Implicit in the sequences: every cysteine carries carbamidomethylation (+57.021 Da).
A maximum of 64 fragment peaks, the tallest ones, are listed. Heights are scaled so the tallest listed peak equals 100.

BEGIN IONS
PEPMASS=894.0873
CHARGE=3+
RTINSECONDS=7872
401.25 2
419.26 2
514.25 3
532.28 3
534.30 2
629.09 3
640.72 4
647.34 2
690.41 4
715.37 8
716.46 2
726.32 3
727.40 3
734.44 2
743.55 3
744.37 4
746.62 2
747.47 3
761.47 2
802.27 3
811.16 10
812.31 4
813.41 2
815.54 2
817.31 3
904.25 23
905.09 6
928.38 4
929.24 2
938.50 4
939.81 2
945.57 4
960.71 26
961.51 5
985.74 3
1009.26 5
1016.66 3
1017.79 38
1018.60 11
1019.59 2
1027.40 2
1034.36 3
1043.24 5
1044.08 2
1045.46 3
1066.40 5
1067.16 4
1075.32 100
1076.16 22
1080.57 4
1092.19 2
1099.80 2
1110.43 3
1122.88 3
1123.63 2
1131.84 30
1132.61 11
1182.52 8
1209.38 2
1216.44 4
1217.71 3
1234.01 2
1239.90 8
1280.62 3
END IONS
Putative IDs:
1. SDDTLDNLADQLVAEAAGM[+15.9949]AESSGRK	almost certain, 99%
Mods: oxidation on M19
Formula: C107H178N32O46S
Calculated monoisotopic mass: 2679.2294 Da
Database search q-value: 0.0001
Observed mass: 2679.240 Da
Order taken from the database: S1-D3, Q11-L12, A14-E15, G18-M19, A20-E21, S22-K26
Peak identities:
y(5)	534.30
y(7) +AE	734.44
y(9) +GM[+15.9949]	938.50
y(11) +AA	1080.57
y(13) +AE	1280.62
y(14)^2 +V	690.41
y(16)^2 +QL	811.16
y(18)^2 +AD	904.25
y(19)^2 +L	960.71
y(20)^2 +N	1017.79
y(21)^2 +D	1075.32
y(22)^2 +L	1131.84
y(23)^2 +T	1182.52
b(4)	419.26
b(5) +L	532.28
b(6) +D	647.34
b(7) +N	761.47
b(9) +LA	945.57
b(4)-H2O	401.25
b(5)-H2O	514.25
b(7)-NH3	744.37

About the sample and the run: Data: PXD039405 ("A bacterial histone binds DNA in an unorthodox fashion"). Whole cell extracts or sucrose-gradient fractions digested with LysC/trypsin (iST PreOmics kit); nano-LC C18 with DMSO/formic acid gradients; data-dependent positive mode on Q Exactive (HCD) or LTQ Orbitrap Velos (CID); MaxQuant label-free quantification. Experimental condition: organism: Bdellovibrio bacteriovorus; material: cells; extract: sucrose gradient top fraction (soluble cytosolic proteins); method: LTQ Orbitrap Velos, CID, 120 min stepped gradient. The digest was prepared with trypsin. Fragmented using CID. Low-resolution MS/MS; allow 0.5 m/z on fragment masses.